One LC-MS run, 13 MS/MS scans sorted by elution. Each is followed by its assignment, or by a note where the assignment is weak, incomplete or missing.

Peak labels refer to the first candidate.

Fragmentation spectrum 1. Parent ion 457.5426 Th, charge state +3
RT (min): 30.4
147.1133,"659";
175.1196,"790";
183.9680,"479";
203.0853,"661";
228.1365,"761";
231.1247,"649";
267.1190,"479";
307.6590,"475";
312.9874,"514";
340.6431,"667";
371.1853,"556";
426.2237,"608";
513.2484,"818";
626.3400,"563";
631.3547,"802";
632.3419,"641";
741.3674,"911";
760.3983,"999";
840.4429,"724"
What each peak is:
m/z 175.1196: y1
m/z 426.2237: y3
m/z 513.2484: y4
m/z 626.3400: y5
m/z 741.3674: y6
m/z 371.1853: y6++
m/z 840.4429: y7
Plausible peptides:
1. M(ox)MNHVDLSHNR via the M+1 peak (0.65)
2. MM(ox)NHVDLSHNR via the M+1 peak (0.35)
The doubt is over which residue is modified.

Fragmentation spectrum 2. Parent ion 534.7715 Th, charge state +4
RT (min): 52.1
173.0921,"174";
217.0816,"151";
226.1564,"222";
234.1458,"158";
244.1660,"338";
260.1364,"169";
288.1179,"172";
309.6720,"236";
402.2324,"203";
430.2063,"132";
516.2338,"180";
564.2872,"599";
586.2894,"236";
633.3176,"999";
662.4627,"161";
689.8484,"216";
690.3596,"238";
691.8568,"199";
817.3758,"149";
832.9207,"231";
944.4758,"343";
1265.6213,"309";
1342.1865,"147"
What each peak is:
m/z 234.1458: y2
m/z 586.2894: y5
m/z 944.4758: y9
m/z 1265.6213: y12
m/z 633.3176: y12++
m/z 689.8484: y13++
m/z 832.9207: y17++
m/z 288.1179: b3
m/z 217.0816: internal SE
Plausible peptides:
1. ASEALGSAALPSHSSAISQHSK (0.90)
Mods: none
Calculated mass: 2135.0607 Da

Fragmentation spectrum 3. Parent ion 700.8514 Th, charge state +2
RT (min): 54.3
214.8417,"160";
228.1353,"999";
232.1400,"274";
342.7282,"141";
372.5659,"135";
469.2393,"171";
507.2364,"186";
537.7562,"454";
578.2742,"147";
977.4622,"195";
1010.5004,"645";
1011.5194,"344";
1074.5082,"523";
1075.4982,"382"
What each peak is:
m/z 507.2364: y4
m/z 578.2742: y5
m/z 1074.5082: y10
m/z 537.7562: y10++
m/z 228.1353: b2
m/z 1010.5004: y10-CH4SO
Plausible peptides:
1. LNVPDQGVAGM(ox)QR (0.90)
Mods: oxidation on M11
Calculated mass: 1399.6878 Da

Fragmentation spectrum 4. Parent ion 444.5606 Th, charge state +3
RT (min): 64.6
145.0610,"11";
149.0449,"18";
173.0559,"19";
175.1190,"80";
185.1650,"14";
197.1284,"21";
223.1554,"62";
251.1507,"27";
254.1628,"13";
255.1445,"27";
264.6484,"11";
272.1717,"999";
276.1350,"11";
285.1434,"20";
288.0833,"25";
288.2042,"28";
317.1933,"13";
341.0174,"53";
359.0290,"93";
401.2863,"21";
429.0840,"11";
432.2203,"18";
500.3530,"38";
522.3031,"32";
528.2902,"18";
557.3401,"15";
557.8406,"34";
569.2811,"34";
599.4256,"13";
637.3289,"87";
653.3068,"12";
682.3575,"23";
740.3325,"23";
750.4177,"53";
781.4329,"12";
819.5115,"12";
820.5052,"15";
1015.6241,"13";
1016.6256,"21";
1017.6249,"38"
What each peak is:
m/z 175.1190: y1
m/z 317.1933: y3
m/z 432.2203: y4
m/z 569.2811: y5
m/z 285.1434: y5++
m/z 682.3575: y6
m/z 781.4329: y7
m/z 173.0559: b2
m/z 276.1350: y5-H2O++
m/z 145.0610: a2
Plausible peptides:
1. DGTGFAVIHDAAR via the M+2 peak (0.90)
Mods: none
Calculated mass: 1328.6473 Da

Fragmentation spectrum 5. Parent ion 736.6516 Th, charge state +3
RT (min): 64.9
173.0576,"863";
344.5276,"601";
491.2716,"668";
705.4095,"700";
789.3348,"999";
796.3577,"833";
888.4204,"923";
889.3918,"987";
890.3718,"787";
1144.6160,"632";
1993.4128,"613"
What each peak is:
m/z 789.3348: y7
m/z 888.4204: y8
m/z 796.3577: y15++
m/z 889.3918: y16++
m/z 173.0576: b2
Plausible peptides:
1. GDQEWSSETDALVGHHQSHS via the M+1 peak (0.90)
Mods: none
Calculated mass: 2205.9312 Da

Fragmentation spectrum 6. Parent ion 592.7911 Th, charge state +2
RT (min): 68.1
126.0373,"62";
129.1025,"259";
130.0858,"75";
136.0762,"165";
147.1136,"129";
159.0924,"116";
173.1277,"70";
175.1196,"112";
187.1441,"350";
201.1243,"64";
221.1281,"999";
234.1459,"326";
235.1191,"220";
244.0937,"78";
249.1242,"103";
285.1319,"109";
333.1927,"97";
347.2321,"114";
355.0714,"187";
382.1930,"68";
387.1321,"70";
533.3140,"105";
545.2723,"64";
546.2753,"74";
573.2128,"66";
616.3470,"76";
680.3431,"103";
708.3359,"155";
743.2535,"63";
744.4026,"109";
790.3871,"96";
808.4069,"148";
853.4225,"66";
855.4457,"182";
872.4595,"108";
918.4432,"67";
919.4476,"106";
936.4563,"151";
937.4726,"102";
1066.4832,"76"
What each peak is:
m/z 147.1136: y1
m/z 234.1459: y2
m/z 347.2321: y3
m/z 533.3140: y4
m/z 680.3431: y5
m/z 808.4069: y6
m/z 936.4563: y7
m/z 249.1242: b2
m/z 129.1025: y1-H2O
m/z 130.0858: y1-NH3
m/z 616.3470: y5-CH4SO
m/z 744.4026: y6-CH4SO
m/z 790.3871: y6-H2O
m/z 918.4432: y7-H2O
m/z 919.4476: y7-NH3
m/z 221.1281: a2
m/z 173.1277: internal IS-CO
m/z 201.1243: internal IS
m/z 159.0924: immonium W
Plausible peptides:
1. TFQQM(ox)WISK (0.99)
Mods: oxidation on M5
Calculated mass: 1183.5696 Da

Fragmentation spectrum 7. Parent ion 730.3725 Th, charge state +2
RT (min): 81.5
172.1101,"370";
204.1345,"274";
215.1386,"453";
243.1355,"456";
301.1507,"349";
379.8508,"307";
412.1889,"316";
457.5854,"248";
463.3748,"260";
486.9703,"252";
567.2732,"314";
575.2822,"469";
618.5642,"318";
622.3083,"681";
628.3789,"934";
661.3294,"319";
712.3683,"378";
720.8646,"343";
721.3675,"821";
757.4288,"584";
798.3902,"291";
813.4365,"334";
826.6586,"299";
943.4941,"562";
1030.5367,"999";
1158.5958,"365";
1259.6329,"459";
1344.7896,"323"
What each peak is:
m/z 628.3789: y6
m/z 757.4288: y7
m/z 943.4941: y8
m/z 1030.5367: y9
m/z 1158.5958: y11
m/z 1259.6329: y12
m/z 301.1507: b3
m/z 412.1889: b5-NH3
m/z 172.1101: a2
m/z 720.8646: precursor-H2O++
m/z 721.3675: precursor-NH3++
Plausible peptides:
1. QATGASWEGLSPVR via the M+1 peak (0.90)
Mods: none
Calculated mass: 1457.7263 Da

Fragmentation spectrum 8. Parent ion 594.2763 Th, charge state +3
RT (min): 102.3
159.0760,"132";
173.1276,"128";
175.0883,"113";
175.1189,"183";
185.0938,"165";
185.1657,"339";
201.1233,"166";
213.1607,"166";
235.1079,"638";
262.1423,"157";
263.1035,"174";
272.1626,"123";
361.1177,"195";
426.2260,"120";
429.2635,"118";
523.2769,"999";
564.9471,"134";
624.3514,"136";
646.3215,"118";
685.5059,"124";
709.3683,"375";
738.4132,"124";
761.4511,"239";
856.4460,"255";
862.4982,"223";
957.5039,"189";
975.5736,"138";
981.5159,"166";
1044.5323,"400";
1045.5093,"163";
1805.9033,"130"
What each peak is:
m/z 175.1189: y1
m/z 426.2260: y4
m/z 523.2769: y5
m/z 262.1423: y5++
m/z 709.3683: y7
m/z 856.4460: y8
m/z 957.5039: y9
m/z 1044.5323: y10
m/z 263.1035: b2
m/z 235.1079: a2
m/z 173.1276: internal IS-CO
m/z 201.1233: internal IS
m/z 361.1177: internal MDN
Plausible peptides:
1. DFMDNISTFSVPGGHR via the M+1 peak (0.99)
Mods: none
Calculated mass: 1778.8046 Da

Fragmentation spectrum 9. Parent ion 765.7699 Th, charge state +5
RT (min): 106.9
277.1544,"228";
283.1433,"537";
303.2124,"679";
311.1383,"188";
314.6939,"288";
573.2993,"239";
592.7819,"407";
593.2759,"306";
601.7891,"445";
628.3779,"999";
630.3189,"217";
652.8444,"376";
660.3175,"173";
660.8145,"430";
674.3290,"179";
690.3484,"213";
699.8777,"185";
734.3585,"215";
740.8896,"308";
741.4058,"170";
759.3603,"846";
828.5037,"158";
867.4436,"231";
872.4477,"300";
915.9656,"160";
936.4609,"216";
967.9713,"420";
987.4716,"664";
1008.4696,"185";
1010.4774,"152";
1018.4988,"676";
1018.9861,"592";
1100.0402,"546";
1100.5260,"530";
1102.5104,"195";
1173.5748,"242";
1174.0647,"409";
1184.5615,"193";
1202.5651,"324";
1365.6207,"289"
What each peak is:
m/z 303.2124: y2
m/z 628.3779: y5
m/z 314.6939: y5++
m/z 828.5037: y7
m/z 699.8777: y12++
m/z 967.9713: y17++
m/z 1018.4988: y18++
m/z 1100.0402: y19++
m/z 1173.5748: y20++
m/z 573.2993: b5
m/z 630.3189: b6
m/z 759.3603: b7
m/z 872.4477: b8
m/z 987.4716: b9
m/z 1202.5651: b11
m/z 601.7891: b11++
m/z 1365.6207: b12
m/z 1184.5615: b11-H2O
m/z 592.7819: b11-H2O++
m/z 593.2759: b11-NH3++
m/z 936.4609: b16-H2O++
m/z 277.1544: internal YI
m/z 283.1433: internal FY-CO
m/z 311.1383: internal FY
Plausible peptides:
1. RLDSTGELDNTYIFYTSDNGYHTGQFSLPIDKR via the M+1 peak (0.80)
2. RLDSTGELDNTYIFYTSDN(deam)GYHTGQFSLPIDKR (0.05)
The extra dalton could be deamidation or an isotope peak.

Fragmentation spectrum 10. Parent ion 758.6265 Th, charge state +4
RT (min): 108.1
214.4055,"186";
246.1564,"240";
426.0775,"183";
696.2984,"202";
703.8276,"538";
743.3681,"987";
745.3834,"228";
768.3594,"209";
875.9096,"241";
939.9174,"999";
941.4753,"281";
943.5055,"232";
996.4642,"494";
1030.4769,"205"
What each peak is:
m/z 696.2984: y5
m/z 703.8276: y11++
m/z 768.3594: y12++
m/z 875.9096: y14++
m/z 939.9174: y16++
m/z 996.4642: y17++
Plausible peptides:
1. VIIEDEQLVLGASQEPVGRWDQDYDR via the M+1 peak (0.60)
2. none of these (0.40)

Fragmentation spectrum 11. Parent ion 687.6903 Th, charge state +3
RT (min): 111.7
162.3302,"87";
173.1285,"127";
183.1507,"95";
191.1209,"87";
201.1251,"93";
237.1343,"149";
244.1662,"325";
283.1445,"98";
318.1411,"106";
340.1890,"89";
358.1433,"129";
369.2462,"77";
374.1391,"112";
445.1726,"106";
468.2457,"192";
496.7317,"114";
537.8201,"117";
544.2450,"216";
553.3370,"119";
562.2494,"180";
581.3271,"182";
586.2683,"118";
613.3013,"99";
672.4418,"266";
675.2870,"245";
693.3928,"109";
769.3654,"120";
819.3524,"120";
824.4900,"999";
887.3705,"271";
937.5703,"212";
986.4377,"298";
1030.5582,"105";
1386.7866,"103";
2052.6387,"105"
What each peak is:
m/z 244.1662: y2
m/z 824.4900: y7
m/z 937.5703: y8
m/z 537.8201: y9++
m/z 693.3928: y12++
m/z 374.1391: b3
m/z 675.2870: b6
m/z 887.3705: b8
m/z 986.4377: b9
m/z 562.2494: b10++
m/z 237.1343: internal VH
m/z 340.1890: internal LPE
m/z 358.1433: internal PEM
m/z 468.2457: internal PELQ
m/z 581.3271: internal PELQL
Plausible peptides:
1. M(ox)PEMAVPDVHLPELQLPK via the M+1 peak (0.75)
2. MPEM(ox)AVPDVHLPELQLPK via the M+1 peak (0.10)
The doubt is over which residue is modified.

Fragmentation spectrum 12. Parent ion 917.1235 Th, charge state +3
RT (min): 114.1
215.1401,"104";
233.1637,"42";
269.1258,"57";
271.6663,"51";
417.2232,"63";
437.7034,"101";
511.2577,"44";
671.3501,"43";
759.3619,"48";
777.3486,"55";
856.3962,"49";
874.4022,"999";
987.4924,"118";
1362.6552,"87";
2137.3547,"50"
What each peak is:
m/z 417.2232: y3
m/z 777.3486: y7
m/z 874.4022: y8
m/z 437.7034: y8++
m/z 987.4924: y9
m/z 1362.6552: y12
m/z 856.3962: y8-H2O
m/z 511.2577: b5-H2O
m/z 215.1401: a2
Plausible peptides:
1. EIATNPEEAGKFVFEVIPASSDQNR via the M+1 peak (0.60)
2. none of these (0.40)

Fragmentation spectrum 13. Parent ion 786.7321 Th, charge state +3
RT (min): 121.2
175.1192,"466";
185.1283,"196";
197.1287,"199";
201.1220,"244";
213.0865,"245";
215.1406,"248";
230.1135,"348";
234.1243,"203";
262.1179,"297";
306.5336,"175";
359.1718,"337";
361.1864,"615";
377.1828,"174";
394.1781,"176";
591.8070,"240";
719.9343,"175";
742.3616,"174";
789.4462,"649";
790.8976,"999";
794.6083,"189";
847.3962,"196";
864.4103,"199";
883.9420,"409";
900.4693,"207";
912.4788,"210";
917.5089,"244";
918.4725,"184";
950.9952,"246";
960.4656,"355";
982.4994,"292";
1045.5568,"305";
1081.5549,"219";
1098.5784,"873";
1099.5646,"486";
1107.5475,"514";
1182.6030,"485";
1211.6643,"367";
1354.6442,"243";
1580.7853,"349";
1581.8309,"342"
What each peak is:
m/z 175.1192: y1
m/z 789.4462: y6
m/z 917.5089: y7
m/z 1045.5568: y8
m/z 1182.6030: y9
m/z 591.8070: y9++
m/z 742.3616: y12++
m/z 1580.7853: y13
m/z 790.8976: y13++
m/z 883.9420: y14++
m/z 230.1135: b2
m/z 377.1828: b3
m/z 900.4693: y7-NH3
m/z 982.4994: y16-NH3++
m/z 213.0865: b2-NH3
m/z 359.1718: b3-H2O
m/z 197.1287: internal IT-H2O
m/z 215.1406: internal IT
Plausible peptides:
1. QTFITWPDSVHQQPLFWAR via the M+1 peak (0.99)
Mods: none
Calculated mass: 2356.1753 Da

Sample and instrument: The material is from Mus musculus. Proteolysis was carried out with trypsin. Fragment spectra were generated by HCD and measured on Orbitrap Exploris 480.